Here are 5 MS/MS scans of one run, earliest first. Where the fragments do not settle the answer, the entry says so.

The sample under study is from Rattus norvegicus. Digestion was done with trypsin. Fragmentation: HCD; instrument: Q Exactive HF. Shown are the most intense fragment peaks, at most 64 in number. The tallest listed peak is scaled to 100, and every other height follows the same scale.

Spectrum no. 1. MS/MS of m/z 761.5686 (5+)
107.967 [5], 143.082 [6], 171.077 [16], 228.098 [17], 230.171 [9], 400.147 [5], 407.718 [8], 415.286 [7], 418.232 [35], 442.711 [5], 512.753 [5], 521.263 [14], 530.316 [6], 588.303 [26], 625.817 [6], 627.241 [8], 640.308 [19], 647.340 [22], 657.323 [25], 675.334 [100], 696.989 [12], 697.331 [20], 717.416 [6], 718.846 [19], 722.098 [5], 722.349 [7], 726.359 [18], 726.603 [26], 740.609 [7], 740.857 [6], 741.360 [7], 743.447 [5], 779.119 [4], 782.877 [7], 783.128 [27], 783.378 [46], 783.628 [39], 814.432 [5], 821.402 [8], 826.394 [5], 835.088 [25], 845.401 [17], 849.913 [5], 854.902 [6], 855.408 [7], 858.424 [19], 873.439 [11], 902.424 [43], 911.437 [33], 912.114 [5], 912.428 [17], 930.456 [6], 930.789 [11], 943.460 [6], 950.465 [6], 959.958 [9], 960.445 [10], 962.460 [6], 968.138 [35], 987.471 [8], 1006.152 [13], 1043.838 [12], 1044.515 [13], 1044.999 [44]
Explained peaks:
ion	m/z
y10	950.465
y13++ +SGR	625.817
y15++ +GE	718.846
y16++ +Q	782.877
y17++ +S	826.394
y18++ +G	854.902
y19++ +P(+15.99)	911.437
y20++ +P	959.958
y20+++	640.308
y22++ +P(+15.99)G	1044.999
y22+++	696.989
y24+++ +GK(+229.16)	835.088
y25+++ +D	873.439
y27+++ +GN	930.456
y28+++ +P(+15.99)	968.138
y30+++ +GG	1006.152
y31+++ +P(+15.99)	1043.838
b2 +(+229.16)-GM	418.232
b4 +P(+15.99)G	588.303
b5 +S	675.334
b7 +P(+15.99)G	845.401
b8 +G	902.424
b14++	858.424
b16++ +P(+15.99)G	943.460
b5-H2O	657.323
b14-NH3++	849.913
a5	647.340
internal P(+15.99)G-CO	143.082
internal P(+15.99)G	171.077
internal P(+15.99)GG	228.098
internal P(+15.99)GND	400.147
internal GK(+229.16)	415.286
internal DGK(+229.16)	530.316
internal P(+15.99)GNDGK(+229.16)	814.432
tag ion	230.171
y18++ M+1	855.408
y27+++ M+1	930.789
Ranking: {"(+229.16)-GMP(+15.99)GSP(+15.99)GGP(+15.99)GNDGK(+229.16)P(+15.99)GPP(+15.99)GSQGESGRP(+15.99)GP(+15.99)PGPSGPR": 0.35, "something unlisted": 0.65}

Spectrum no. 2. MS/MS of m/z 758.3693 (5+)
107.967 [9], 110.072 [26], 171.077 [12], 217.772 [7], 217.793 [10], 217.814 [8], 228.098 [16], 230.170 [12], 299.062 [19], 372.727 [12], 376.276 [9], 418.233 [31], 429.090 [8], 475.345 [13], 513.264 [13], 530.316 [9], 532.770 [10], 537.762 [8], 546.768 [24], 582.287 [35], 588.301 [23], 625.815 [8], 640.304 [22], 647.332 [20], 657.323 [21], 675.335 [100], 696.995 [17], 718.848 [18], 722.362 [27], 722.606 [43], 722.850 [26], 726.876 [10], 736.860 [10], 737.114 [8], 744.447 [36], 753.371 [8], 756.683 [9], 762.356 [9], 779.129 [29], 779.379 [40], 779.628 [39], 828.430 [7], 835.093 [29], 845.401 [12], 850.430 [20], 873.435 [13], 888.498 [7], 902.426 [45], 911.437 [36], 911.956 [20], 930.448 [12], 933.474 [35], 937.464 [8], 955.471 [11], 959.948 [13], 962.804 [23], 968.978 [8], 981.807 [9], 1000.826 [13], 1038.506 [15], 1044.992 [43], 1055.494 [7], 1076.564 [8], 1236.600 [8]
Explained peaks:
ion	m/z
y13++	625.815
y15++ +GE	718.848
y19++	911.437
y20++ +P	959.948
y20+++	640.304
y22++ +P(+15.99)G	1044.992
y22+++	696.995
y24+++ +GK(+229.16)	835.093
y25+++ +D	873.435
y27+++ +GN	930.448
y28+++ +P	962.804
y29+++ +G	981.807
y30+++ +G	1000.826
y31+++ +P(+15.99)	1038.506
b2 +(+229.16)-GM	418.233
b4 +P(+15.99)G	588.301
b5 +S	675.335
b7 +P(+15.99)G	845.401
b8 +G	902.426
b14++	850.430
b3-H2O	513.264
b5-H2O	657.323
internal P(+15.99)G	171.077
internal P(+15.99)GG	228.098
internal DGK(+229.16)	530.316
tag ion	230.170
Ranking: {"(+229.16)-GMP(+15.99)GSP(+15.99)GGPGNDGK(+229.16)P(+15.99)GPP(+15.99)GSQGESGRP(+15.99)GPP(+15.99)GPSGPR": 0.30, "something unlisted": 0.70}

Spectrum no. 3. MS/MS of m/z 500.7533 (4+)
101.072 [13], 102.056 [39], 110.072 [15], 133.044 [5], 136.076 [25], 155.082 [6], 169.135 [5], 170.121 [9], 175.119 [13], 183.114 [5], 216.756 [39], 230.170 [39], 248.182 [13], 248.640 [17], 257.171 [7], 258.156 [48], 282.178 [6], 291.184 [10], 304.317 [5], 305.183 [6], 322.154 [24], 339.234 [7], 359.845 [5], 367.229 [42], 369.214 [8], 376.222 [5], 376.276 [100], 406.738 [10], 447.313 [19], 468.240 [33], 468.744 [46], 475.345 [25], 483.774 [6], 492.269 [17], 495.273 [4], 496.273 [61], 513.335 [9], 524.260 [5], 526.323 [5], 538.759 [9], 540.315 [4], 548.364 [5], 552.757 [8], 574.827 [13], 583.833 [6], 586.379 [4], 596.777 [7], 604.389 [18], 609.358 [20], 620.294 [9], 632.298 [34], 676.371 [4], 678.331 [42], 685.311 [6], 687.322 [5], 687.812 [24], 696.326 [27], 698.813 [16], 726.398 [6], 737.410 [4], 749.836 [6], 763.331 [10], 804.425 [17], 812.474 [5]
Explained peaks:
ion	m/z
y1 +K(+229.16)	376.276
y2 +V	475.345
y3 +E	604.389
y7++	596.777
y8++ +A	632.298
y9++ +Q	696.326
b1 +(+229.16)-H	367.229
b2 +E	496.273
b2++	248.640
b3 +L	609.358
b3++	305.183
b4 +Q	737.410
b4++	369.214
b9++	698.813
b10++ +E	763.331
y3-H2O	586.379
y9-H2O++	687.322
y9-NH3++	687.812
a1	339.234
immonium Q	101.072
immonium E	102.056
immonium H	110.072
immonium C(cam)	133.044
immonium Y	136.076
tag ion	230.170
Ranking: {"(+229.16)-HELQANC(+57.02)YEEVK(+229.16) + a sodium ion in place of a proton (+21.982 Da) (site open)": 0.90}

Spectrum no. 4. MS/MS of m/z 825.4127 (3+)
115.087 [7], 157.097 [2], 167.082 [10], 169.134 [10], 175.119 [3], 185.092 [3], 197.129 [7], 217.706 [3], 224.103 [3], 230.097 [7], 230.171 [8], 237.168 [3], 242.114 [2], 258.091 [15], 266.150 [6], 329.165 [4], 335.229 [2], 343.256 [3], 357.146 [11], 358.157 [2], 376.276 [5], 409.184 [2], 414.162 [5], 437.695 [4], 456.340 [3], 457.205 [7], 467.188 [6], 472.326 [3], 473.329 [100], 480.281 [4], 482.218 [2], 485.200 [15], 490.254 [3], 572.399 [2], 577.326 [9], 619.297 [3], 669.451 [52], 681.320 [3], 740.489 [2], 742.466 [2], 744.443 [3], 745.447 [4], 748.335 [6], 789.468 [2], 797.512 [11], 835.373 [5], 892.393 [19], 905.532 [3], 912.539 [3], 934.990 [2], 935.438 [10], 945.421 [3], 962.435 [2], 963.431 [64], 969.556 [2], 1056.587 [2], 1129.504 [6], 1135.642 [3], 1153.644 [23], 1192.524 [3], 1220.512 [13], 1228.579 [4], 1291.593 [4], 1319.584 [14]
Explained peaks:
ion	m/z
y1 +K(+229.16)	376.276
y2 +P	473.329
y2++	237.168
y3 +V	572.399
y4 +P	669.451
y4++	335.229
y5 +A	740.489
y6 +G	797.512
y7 +N(+0.98)	912.539
y8 +G	969.556
y9 +S	1056.587
y10 +P	1153.644
y10++	577.326
b2 +(+229.16)-ME	490.254
b3 +E	619.297
b4 +E	748.335
b5 +S	835.373
b6 +G	892.393
b7 +A	963.431
b9 +PC(+57.02)	1220.512
b10 +V	1319.584
y10-H2O	1135.642
b7-H2O	945.421
a7	935.438
a9	1192.524
a10	1291.593
internal PS-CO	157.097
internal PS-H2O	167.082
internal VP-CO	169.134
internal PS	185.092
internal VP	197.129
internal PSG-H2O	224.103
internal PC(+57.02)-CO	230.097
internal PSG	242.114
internal PC(+57.02)	258.091
internal PSGN(+0.98)G	414.162
internal PSGN(+0.98)GA	485.200
tag ion	230.171
Ranking: {"(+229.16)-MEEESGAPC(+57.02)VPSGN(+0.98)GAPVPK(+229.16) via the M+2 peak": 0.90}
PTMs: a TMT 6/10/11-plex tag on the N-terminus, carbamidomethylation on C9, deamidation on N14 and a TMT 6/10/11-plex tag on K20
Chemical formula: C99[13C]8H172N24[15N]2O36S2

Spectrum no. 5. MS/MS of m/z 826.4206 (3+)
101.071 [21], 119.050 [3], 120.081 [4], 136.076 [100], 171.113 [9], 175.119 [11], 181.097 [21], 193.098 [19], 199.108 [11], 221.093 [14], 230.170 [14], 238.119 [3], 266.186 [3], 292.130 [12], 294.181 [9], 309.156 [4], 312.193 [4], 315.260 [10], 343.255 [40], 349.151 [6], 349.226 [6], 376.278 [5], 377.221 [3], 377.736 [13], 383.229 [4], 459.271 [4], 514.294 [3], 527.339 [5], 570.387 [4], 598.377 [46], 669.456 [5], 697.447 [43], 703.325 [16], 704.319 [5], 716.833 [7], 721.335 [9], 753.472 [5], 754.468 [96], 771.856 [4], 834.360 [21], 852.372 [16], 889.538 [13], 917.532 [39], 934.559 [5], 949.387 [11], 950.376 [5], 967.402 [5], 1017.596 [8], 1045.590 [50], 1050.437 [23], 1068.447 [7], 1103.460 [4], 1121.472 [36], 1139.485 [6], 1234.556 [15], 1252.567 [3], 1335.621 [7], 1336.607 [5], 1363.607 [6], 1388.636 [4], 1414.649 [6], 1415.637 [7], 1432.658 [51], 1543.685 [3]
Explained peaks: none
Ranking: unknown